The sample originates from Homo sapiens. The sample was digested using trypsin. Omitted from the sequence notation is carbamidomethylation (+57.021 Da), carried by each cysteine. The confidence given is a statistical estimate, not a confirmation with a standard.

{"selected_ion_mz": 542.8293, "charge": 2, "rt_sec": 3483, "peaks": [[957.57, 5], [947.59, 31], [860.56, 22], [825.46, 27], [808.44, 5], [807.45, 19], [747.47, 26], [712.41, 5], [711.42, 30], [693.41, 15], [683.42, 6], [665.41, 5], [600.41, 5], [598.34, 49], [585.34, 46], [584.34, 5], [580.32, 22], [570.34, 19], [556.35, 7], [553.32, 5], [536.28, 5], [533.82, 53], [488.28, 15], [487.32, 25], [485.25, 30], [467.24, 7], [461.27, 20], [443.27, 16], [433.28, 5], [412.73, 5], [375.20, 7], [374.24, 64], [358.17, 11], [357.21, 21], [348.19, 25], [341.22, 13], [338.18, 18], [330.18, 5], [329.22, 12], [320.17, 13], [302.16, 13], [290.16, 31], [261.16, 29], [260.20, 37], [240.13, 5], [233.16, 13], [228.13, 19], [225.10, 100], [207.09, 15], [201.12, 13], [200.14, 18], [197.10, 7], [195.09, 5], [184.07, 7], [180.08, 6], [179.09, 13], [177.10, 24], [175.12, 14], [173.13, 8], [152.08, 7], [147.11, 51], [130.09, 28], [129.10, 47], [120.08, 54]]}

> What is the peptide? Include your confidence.
HSIFLINIK
Estimated probability: 99%

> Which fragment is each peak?
  120.08 imm. F
  129.10 y1-H2O
  130.09 y1-NH3
  147.11 y1
  173.13 int SI-CO
  197.10 a2
  200.14 int IN-CO
  201.12 int SI
  207.09 b2-H2O
  225.10 b2
  228.13 int IN
  233.16 int IF-CO
  260.20 y2
  261.16 int IF
  320.17 b3-H2O
  330.18 int SIF-H2O
  338.18 b3
  341.22 int LIN
  348.19 int SIF
  357.21 y3-NH3
  374.24 y3
  461.27 int SIFL
  467.24 b4-H2O
  485.25 b4
  487.32 y4
  488.28 int FLIN
  533.82 prec-H2O++
  570.34 a5
  580.32 b5-H2O
  598.34 b5
  600.41 y5
  683.42 a6
  693.41 b6-H2O
  711.42 b6
  747.47 y6
  807.45 b7-H2O
  808.44 b7-NH3
  825.46 b7
  860.56 y7
  947.59 y8

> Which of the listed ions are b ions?
b2, b3, b4, b5, b6 and b7.

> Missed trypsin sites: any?
No site was missed.